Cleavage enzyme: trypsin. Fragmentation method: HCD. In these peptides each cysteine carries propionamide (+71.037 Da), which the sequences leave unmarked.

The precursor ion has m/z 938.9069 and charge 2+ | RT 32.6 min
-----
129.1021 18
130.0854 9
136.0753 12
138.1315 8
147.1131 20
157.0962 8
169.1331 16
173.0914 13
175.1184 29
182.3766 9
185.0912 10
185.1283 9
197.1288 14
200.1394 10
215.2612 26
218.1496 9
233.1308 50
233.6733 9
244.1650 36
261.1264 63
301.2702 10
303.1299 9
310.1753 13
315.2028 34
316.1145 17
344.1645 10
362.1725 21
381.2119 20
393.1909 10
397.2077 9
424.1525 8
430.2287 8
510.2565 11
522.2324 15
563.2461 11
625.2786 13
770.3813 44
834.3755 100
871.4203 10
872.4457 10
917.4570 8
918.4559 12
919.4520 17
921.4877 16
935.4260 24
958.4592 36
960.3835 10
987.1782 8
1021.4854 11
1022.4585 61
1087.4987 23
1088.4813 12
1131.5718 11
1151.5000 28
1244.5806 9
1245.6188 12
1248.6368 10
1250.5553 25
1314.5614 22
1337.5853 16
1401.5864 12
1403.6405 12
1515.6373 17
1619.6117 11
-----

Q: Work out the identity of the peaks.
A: y1 at 175.12, y3 at 393.19, y4 at 522.23, y7 at 834.38, y8 at 935.43, y9 at 1022.46, y10 at 1151.50, y11 at 1314.56, y12 at 1401.59, y13 at 1515.64, b2 at 261.13, b3 at 362.17, b5 at 563.25, y7-CH4SO at 770.38, y8-CH4SO at 871.42, y9-CH4SO at 958.46, y10-CH4SO at 1087.50, y11-CH4SO at 1250.56, b2-CH4SO at 197.13, b3-H2O at 344.16, a2 at 233.13, internal-PS-CO at 157.10, internal-PS at 185.09, internal-TNS at 303.13, imm Y at 136.08

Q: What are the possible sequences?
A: {"M[Oxidation]LTNSYESTPSQEAM[Oxidation]R": "99%"}